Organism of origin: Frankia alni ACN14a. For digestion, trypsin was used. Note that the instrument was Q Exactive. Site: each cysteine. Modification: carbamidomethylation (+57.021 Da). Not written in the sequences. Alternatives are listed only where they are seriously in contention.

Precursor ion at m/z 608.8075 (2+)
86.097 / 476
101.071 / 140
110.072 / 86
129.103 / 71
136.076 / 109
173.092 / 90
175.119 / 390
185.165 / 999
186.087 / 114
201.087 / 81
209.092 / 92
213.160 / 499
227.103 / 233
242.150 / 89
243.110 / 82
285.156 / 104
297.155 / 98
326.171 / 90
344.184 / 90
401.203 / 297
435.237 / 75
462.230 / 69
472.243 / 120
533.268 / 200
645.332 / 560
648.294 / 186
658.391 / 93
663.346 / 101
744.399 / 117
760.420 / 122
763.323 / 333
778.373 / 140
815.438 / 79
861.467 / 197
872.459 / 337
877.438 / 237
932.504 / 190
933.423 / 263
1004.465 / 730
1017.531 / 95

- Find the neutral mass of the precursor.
  First m/z − 1.00728, then × 2: 1215.600 Da.

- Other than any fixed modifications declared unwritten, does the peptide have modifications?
  No, none to report.

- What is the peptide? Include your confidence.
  {"LVAGLDDATADR": "strong"}

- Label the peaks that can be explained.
  185.165 = a2 | 1004.465 = y10 | 213.160 = b2 | 86.097 = Imm-L/I | 175.119 = y1 | 763.323 = y7 | 933.423 = y9 | 533.268 = y5 | 648.294 = y6 | 173.092 = int. AT | 242.150 = int. AGL | 462.230 = y4

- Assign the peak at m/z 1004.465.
  m/z 1004.465 = y10; the last 10 residues (AGLDDATADR), charge 1+.